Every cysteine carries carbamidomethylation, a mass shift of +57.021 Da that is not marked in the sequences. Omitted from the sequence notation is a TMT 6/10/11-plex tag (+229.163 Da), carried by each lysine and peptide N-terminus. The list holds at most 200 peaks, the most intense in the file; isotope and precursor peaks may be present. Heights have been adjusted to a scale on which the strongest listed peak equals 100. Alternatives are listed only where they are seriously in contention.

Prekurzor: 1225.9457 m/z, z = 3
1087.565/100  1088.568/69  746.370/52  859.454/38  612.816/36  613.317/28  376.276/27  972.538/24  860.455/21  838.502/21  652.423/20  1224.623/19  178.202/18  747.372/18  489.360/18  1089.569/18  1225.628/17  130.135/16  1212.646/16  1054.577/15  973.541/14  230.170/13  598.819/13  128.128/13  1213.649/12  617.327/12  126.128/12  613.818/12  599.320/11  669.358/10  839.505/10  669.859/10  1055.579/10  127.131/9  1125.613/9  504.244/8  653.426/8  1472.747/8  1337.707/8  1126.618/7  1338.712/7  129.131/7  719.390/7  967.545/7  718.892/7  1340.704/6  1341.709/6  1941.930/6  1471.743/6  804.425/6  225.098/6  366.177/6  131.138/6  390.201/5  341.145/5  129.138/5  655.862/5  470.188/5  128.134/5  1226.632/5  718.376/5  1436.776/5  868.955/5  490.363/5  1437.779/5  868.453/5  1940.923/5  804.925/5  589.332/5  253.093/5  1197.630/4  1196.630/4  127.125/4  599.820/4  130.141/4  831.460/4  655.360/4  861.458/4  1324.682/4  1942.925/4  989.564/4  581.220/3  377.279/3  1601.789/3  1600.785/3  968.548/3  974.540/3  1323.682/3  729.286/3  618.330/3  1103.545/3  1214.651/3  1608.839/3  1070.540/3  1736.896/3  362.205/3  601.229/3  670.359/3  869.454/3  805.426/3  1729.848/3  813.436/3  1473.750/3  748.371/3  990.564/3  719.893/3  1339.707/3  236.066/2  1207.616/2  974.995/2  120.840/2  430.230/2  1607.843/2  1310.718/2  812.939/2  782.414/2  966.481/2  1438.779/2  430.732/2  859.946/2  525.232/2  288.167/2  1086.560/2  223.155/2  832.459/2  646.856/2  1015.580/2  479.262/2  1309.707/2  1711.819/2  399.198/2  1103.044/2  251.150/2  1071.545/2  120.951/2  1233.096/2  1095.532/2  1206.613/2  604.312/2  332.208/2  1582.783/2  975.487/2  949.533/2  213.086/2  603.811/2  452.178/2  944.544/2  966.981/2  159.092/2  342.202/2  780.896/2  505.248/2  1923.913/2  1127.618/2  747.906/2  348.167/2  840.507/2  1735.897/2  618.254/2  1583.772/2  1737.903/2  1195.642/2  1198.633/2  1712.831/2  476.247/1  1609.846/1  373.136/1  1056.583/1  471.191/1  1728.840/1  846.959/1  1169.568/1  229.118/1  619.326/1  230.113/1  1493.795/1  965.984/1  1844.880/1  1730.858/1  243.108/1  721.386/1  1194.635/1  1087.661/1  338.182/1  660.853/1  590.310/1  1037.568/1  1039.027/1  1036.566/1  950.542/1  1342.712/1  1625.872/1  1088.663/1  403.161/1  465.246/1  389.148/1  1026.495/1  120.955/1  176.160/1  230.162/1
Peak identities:
376.276: y(1)
489.360: y(2)
652.423: y(3)
838.502: y(4)
967.545: y(5)
1054.577: y(6)
1125.613: y(7)
1212.646: y(8)
1340.704: y(9)
1471.743: y(10)
1600.785: y(11)
1728.840: y(12)
1940.923: y(14)
390.201: b(1)
504.244: b(2)
617.327: b(3)
746.370: b(4)
859.454: b(5)
972.538: b(6)
1087.565: b(7)
612.816: b(8)^2+
1337.707: b(9)
669.358: b(9)^2+
1436.776: b(10)
718.892: b(10)^2+
1493.795: b(11)
1607.843: b(12)
804.425: b(12)^2+
1735.897: b(13)
868.453: b(13)^2+
1103.044: b(17)^2+
949.533: y(5)-H2O
1036.566: y(6)-H2O
1194.635: y(8)-H2O
1323.682: y(9)-NH3
1582.783: y(11)-H2O
1711.819: y(12)-NH3
1923.913: y(14)-NH3
1070.540: b(7)-NH3
1206.613: b(8)-H2O
603.811: b(8)-H2O^2+
965.984: b(15)-NH3^2+
362.205: a(1)
476.247: a(2)
589.332: a(3)
718.376: a(4)
831.460: a(5)
944.544: a(6)
1309.707: a(9)
213.086: int(PD)
223.155: int(HI-CO)
225.098: int(DH-CO)
229.118: int(ID)
243.108: int(NQ)
251.150: int(HI)
253.093: int(DH)
341.145: int(QPD)
342.202: int(IID)
366.177: int(IDH)
373.136: int(DQE)
389.148: int(QEM)
399.198: int(VGNQ)
403.161: int(SEW)
465.246: int(DHIV)
470.188: int(PDQE)
479.262: int(IIDH)
601.229: int(PDQEM)
729.286: int(PDQEMQ)
159.092: immonium W
230.170: cleaved tag
126.128: reporter ion
127.125: reporter ion
127.131: reporter ion
128.128: reporter ion
128.134: reporter ion
129.131: reporter ion
129.138: reporter ion
130.135: reporter ion
130.141: reporter ion
131.138: reporter ion
377.279: y(1) isotope
471.191: int(PDQE) isotope
490.363: y(2) isotope
505.248: b(2) isotope
604.312: b(8)-H2O^2+ isotope
613.317: b(8)^2+ isotope
613.818: b(8)^2+ 2nd isotope
618.330: b(3) isotope
653.426: y(3) isotope
669.859: b(9)^2+ isotope
670.359: b(9)^2+ 2nd isotope
719.390: b(10)^2+ isotope
719.893: b(10)^2+ 2nd isotope
747.372: b(4) isotope
748.371: b(4) 2nd isotope
804.925: b(12)^2+ isotope
805.426: b(12)^2+ 2nd isotope
832.459: a(5) isotope
839.505: y(4) isotope
840.507: y(4) 2nd isotope
860.455: b(5) isotope
861.458: b(5) 2nd isotope
868.955: b(13)^2+ isotope
869.454: b(13)^2+ 2nd isotope
950.542: y(5)-H2O isotope
966.481: b(15)-NH3^2+ isotope
966.981: b(15)-NH3^2+ 2nd isotope
968.548: y(5) isotope
973.541: b(6) isotope
974.540: b(6) 2nd isotope
1037.568: y(6)-H2O isotope
1055.579: y(6) isotope
1056.583: y(6) 2nd isotope
1071.545: b(7)-NH3 isotope
1088.568: b(7) isotope
1089.569: b(7) 2nd isotope
1103.545: b(17)^2+ isotope
1126.618: y(7) isotope
1127.618: y(7) 2nd isotope
1195.642: y(8)-H2O isotope
1207.616: b(8)-H2O isotope
1213.649: y(8) isotope
1214.651: y(8) 2nd isotope
1310.718: a(9) isotope
1324.682: y(9)-NH3 isotope
1338.712: b(9) isotope
1339.707: b(9) 2nd isotope
1341.709: y(9) isotope
1342.712: y(9) 2nd isotope
1437.779: b(10) isotope
1438.779: b(10) 2nd isotope
1472.747: y(10) isotope
1473.750: y(10) 2nd isotope
1601.789: y(11) isotope
1608.839: b(12) isotope
1609.846: b(12) 2nd isotope
1712.831: y(12)-NH3 isotope
1729.848: y(12) isotope
1730.858: y(12) 2nd isotope
1736.896: b(13) isotope
1737.903: b(13) 2nd isotope
1941.930: y(14) isotope
1942.925: y(14) 2nd isotope
Leading candidate: CNLEIIDHIVGNQPDQEMQSASEWYLK - confident
Modifications: only the fixed ones | Monoisotopic mass: 3674.8115 Da | Precursor error: +1.0 ppm | Species: Mus musculus | Measured neutral mass: 3674.815 Da | Order not shown by the fragments: P14-D15

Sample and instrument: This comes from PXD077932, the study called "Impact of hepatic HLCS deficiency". Species of origin: Mus musculus. Sample details: run type: fraction series; material: liver; genotype: Hlcs floxed; time: 24 h fasted; tmt mix: eGFP-injected control and iCre-injected Hlcs liver knockout; fraction: 5. The proteins had been digested by trypsin. Spectra were acquired by HCD fragmentation; the instrument was Orbitrap Fusion Lumos.